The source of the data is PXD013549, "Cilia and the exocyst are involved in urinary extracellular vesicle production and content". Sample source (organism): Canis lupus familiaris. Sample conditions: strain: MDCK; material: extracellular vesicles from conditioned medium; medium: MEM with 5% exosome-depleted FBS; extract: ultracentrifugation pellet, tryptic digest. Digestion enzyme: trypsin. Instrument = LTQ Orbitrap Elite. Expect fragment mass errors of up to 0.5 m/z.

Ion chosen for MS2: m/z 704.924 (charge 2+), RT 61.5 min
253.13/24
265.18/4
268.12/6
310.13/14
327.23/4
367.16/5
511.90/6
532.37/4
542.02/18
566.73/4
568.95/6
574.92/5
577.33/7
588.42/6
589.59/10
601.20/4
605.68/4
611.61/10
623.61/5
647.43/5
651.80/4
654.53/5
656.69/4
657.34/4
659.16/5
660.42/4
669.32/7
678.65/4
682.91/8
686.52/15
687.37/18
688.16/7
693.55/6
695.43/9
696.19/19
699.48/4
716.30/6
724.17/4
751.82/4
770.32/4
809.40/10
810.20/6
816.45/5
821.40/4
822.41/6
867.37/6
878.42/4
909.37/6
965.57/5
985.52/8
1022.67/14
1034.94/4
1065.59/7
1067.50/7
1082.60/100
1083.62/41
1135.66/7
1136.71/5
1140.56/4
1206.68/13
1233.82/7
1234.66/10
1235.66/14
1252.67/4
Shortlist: {"(cam)-LRPGIVQSGGIVR": "low"}
Neutral mass: 1407.833 Da
Identified fragments:
253.13/24 [?]
265.18/4 [?]
268.12/6 [?]
310.13/14 [b2-17]
327.23/4 [b2]
367.16/5 [?]
511.90/6 [?]
532.37/4 [?]
542.02/18 [y11^2]
566.73/4 [?]
568.95/6 [?]
574.92/5 [?]
577.33/7 [b5-17]
588.42/6 [y6]
589.59/10 [?]
601.20/4 [?]
605.68/4 [?]
611.61/10 [?]
623.61/5 [?]
647.43/5 [?]
651.80/4 [?]
654.53/5 [?]
656.69/4 [?]
657.34/4 [?]
659.16/5 [?]
660.42/4 [?]
669.32/7 [?]
678.65/4 [?]
682.91/8 [?]
686.52/15 [?]
687.37/18 [?]
688.16/7 [?]
693.55/6 [b6]
695.43/9 [?]
696.19/19 [prec-18^2]
699.48/4 [?]
716.30/6 [y7]
724.17/4 [?]
751.82/4 [?]
770.32/4 [?]
809.40/10 [?]
810.20/6 [?]
816.45/5 [?]
821.40/4 [b7]
822.41/6 [?]
867.37/6 [?]
878.42/4 [?]
909.37/6 [?]
965.57/5 [b9]
985.52/8 [y10]
1022.67/14 [b10]
1034.94/4 [?]
1065.59/7 [y11-17]
1067.50/7 [?]
1082.60/100 [y11]
1083.62/41 [y11 iso1]
1135.66/7 [b11]
1136.71/5 [b11 iso1]
1140.56/4 [?]
1206.68/13 [a12]
1233.82/7 [?]
1234.66/10 [b12]
1235.66/14 [?]
1252.67/4 [?]